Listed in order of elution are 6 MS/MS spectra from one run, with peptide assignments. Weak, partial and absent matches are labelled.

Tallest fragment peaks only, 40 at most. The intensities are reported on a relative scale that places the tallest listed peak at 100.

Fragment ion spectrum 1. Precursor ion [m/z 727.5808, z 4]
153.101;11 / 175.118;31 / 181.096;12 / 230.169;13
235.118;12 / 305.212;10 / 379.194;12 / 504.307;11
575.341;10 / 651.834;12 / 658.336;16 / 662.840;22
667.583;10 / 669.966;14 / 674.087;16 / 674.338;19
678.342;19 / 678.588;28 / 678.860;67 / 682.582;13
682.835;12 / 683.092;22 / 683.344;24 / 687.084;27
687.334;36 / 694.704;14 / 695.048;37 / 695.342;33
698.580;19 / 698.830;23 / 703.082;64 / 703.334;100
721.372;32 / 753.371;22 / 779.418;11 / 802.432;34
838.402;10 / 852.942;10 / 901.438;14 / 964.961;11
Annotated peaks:
- 175.118: y1
- 753.371: y14++
- 669.966: y18+++
- 504.307: b2
- 575.341: b3
- 779.418: y7-CH4SO
- 721.372: y14-CH4SO++
- 838.402: y16-H3PO4++
- 802.432: b6-H3PO4
- 703.082: precursor-H3PO4++++
- 305.212: tag ion
- 703.334: precursor-H3PO4++++ 13C
Proposed peptide: (tmtpro)-AQATGS(ph)PHTS(ph)PTHGGGRPM(ox)PMPVR
Chance of being right: 65%
Not ruled out: (tmtpro)-AQAT(ph)GSPHTS(ph)PTHGGGRPM(ox)PMPVR (prob. 15%); (tmtpro)-AQATGS(ph)PHT(ph)SPTHGGGRPM(ox)PMPVR (prob. 5%)
Positional isomers that this scan does not fully resolve.

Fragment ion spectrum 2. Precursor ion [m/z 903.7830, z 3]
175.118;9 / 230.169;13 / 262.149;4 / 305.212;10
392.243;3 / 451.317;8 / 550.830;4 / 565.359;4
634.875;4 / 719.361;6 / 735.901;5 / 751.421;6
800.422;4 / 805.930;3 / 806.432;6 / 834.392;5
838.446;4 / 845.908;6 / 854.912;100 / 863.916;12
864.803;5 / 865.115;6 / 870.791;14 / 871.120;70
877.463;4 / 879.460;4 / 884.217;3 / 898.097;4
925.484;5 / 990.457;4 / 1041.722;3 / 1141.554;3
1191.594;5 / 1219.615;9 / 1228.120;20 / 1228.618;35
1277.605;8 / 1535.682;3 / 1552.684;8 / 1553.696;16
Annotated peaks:
- 451.317: y1
- 565.359: y2
- 751.421: y4
- 838.446: y5
- 925.484: y6
- 1141.554: y8
- 392.243: b1
- 550.830: b4++
- 634.875: b6-H3PO4++
- 735.901: b8-H3PO4++
- 800.422: b9-H3PO4++
- 871.120: precursor-H3PO4+++
- 898.097: precursor-NH3+++
- 305.212: tag ion
Proposed peptide: (tmtpro)-SK(tmtpro)EFVS(ph)SDESSSGENK(tmtpro)
Chance of being right: 90%
Not ruled out: (tmtpro)-SK(tmtpro)EFVSS(ph)DESSSGENK(tmtpro) (prob. 5%)
Positional isomers that this scan does not fully resolve.

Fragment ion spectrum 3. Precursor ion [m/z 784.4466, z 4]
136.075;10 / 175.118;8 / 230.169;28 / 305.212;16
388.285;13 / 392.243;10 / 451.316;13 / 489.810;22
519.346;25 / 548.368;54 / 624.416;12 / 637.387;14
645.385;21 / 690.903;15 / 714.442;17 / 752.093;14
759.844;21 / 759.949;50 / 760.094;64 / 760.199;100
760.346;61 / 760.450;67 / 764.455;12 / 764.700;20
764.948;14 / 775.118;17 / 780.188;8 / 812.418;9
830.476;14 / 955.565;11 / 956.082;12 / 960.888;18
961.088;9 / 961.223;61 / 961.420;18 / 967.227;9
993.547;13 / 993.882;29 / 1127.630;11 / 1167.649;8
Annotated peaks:
- 451.316: y1
- 548.368: y2
- 812.418: y4
- 392.243: b1
- 489.810: b4++
- 690.903: b8++
- 637.387: b10+++
- 775.118: b14+++
- 714.442: y4-H3PO4
- 1127.630: y8-H3PO4
- 759.949: precursor-H3PO4++++
- 780.188: precursor-NH3++++
- 764.455: internal-K(tmtpro)PFS
- 305.212: tag ion
- 760.199: precursor-H3PO4++++ 13C
- 760.450: precursor-H3PO4++++ 13C2
Proposed peptide: (tmtpro)-SGPK(tmtpro)PFSAPK(tmtpro)PQTSPS(ph)PK(tmtpro)
Chance of being right: 90%

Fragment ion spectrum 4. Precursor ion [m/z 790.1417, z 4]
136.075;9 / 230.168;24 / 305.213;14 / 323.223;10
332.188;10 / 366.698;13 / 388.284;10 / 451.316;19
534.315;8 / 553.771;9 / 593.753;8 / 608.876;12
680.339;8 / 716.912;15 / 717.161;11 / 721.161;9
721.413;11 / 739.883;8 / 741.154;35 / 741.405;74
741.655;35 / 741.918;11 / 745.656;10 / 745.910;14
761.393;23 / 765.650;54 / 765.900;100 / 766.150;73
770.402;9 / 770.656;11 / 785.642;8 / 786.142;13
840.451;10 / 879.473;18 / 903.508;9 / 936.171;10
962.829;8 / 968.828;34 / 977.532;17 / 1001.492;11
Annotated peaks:
- 451.316: y1
- 608.876: y5++
- 879.473: y9++
- 977.532: y11++
- 332.188: b3++
- 366.698: b4-H3PO4++
- 553.771: b8-H3PO4++
- 593.753: b8-H2O++
- 680.339: b11-H3PO4++
- 765.650: precursor-H3PO4++++
- 785.642: precursor-H2O++++
- 136.075: immonium Y
- 305.213: tag ion
- 765.900: precursor-H3PO4++++ 13C
- 766.150: precursor-H3PO4++++ 13C2
Proposed peptide: (tmtpro)-RSDS(ph)ASSEPVGIY(ph)QGFEK(tmtpro)K(tmtpro)
Chance of being right: 75%

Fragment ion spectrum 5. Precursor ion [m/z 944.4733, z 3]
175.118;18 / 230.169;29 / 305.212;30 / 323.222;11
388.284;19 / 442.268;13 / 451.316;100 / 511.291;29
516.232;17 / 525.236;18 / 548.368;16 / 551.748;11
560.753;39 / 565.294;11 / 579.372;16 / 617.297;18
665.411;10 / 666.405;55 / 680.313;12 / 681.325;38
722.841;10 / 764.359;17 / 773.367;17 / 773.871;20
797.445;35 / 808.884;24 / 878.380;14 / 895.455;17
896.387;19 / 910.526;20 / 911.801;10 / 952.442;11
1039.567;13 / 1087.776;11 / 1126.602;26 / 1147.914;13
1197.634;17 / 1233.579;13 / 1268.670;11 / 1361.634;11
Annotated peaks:
- 451.316: y1
- 579.372: y2
- 666.405: y3
- 797.445: y4
- 910.526: y5
- 1039.567: y6
- 1126.602: y7
- 1197.634: y8
- 1268.670: y9
- 442.268: b1
- 525.236: b7++
- 560.753: b8++
- 1233.579: b9
- 617.297: b9++
- 1361.634: b10
- 681.325: b10++
- 511.291: b2-H3PO4
- 516.232: b7-H2O++
- 551.748: b8-H2O++
- 722.841: b11-H2O++
- 773.367: b12-H2O++
- 808.884: b13-H2O++
- 952.442: b16-H2O++
- 911.801: precursor-H3PO4+++
- 305.212: tag ion
- 773.871: b12-H2O++ 13C
Proposed peptide: (tmtpro)-HS(ph)PAGSQALQTTAASELMSQK(tmtpro)
Chance of being right: 85%
Not ruled out: (tmtpro)-HSPAGS(ph)QALQTTAASELMSQK(tmtpro) (prob. 15%)
Positional isomers that this scan does not fully resolve.

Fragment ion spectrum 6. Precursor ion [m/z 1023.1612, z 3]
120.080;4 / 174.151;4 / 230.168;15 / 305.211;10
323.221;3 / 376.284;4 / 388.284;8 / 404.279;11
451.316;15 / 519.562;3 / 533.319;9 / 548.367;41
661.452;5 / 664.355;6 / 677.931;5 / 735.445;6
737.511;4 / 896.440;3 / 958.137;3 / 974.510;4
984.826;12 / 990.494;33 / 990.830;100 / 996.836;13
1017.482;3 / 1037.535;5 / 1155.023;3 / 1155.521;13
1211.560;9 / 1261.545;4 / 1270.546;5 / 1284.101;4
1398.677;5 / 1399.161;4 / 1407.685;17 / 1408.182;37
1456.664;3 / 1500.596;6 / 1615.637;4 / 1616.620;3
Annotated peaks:
- 451.316: y1
- 548.367: y2
- 661.452: y3
- 677.931: y6++
- 735.445: y7++
- 404.279: b1
- 533.319: b2
- 664.355: b3
- 896.440: b5-H3PO4
- 1155.521: b8-H3PO4
- 1270.546: b9-H3PO4
- 1500.596: b11-H3PO4
- 1615.637: b12-H3PO4
- 1155.023: b15-H3PO4++
- 1211.560: b16-H3PO4++
- 376.284: a1
- 990.494: precursor-H3PO4+++
- 1017.482: precursor-NH3+++
- 120.080: immonium F
- 305.211: tag ion
- 990.830: precursor-H3PO4+++ 13C
Proposed peptide: (tmtpro)-VEMYS(ph)GSDDDDDFNK(tmtpro)LPK(tmtpro)
Chance of being right: 80%
Not ruled out: (tmtpro)-VEMYSGS(ph)DDDDDFNK(tmtpro)LPK(tmtpro) (prob. 20%)
Positional isomers that this scan does not fully resolve.

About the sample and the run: The study covers Homo sapiens and Bos taurus. The sample: strain: Expi293; material: cell line tryptic peptides; treatment: pooled quench conditions; extract: phosphopeptide enriched (Zr IMAC); pooled channels: Tris, hydroxylamine, methylamine quench. Proteolysis: trypsin. These are HCD spectra acquired on Orbitrap Ascend.